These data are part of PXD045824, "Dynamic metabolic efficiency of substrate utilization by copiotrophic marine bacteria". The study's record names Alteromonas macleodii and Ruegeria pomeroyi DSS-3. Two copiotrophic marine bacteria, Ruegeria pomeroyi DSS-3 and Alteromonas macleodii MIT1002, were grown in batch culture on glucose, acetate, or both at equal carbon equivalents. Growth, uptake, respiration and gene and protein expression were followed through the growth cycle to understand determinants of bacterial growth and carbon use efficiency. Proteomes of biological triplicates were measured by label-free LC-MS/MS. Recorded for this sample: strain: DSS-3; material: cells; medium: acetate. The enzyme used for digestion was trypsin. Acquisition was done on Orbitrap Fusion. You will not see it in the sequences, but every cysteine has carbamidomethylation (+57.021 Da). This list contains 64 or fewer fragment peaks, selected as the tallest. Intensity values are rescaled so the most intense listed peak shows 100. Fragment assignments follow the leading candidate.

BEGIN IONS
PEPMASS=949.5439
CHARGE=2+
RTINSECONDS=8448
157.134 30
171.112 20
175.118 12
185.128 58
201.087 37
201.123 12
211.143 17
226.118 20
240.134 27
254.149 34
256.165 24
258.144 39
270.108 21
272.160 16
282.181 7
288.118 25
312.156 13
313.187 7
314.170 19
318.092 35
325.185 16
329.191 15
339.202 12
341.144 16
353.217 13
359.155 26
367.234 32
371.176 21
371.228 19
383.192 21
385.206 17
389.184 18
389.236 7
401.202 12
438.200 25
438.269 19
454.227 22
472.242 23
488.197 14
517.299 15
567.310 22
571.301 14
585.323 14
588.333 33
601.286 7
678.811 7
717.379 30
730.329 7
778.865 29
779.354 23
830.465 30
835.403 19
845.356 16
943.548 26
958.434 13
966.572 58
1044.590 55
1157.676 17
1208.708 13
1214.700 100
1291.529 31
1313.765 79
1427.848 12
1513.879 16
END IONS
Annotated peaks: [(389.236, "y3"), (517.299, "y4"), (588.333, "y5"), (717.379, "y6"), (830.465, "y7"), (943.548, "y8"), (1044.590, "y9"), (1157.676, "y10"), (1214.700, "y11"), (1313.765, "y12"), (1513.879, "y14"), (185.128, "b2"), (256.165, "b3"), (385.206, "b4"), (472.242, "b5"), (585.323, "b6"), (371.228, "y3-H2O"), (571.301, "y5-NH3"), (454.227, "b5-H2O"), (567.310, "b6-H2O"), (157.134, "a2"), (171.112, "internal GL"), (201.087, "internal AE"), (201.123, "internal SI"), (254.149, "internal GLT-H2O"), (270.108, "internal AES-H2O"), (272.160, "internal GLT"), (288.118, "internal AES"), (314.170, "internal LAE"), (401.202, "internal LAES")]
Best candidate: ALAESIVGLTLLEAQELK 99%
Modified residues: none
Chemical formula: C85H148N20O28
Monoisotopic mass: 1897.0772 Da
Explained intensity: 56%
Backbone bonds with an ion: 14 of 17
Protein match: Large ribosomal subunit protein bL12 (rplL, Q5LMQ4)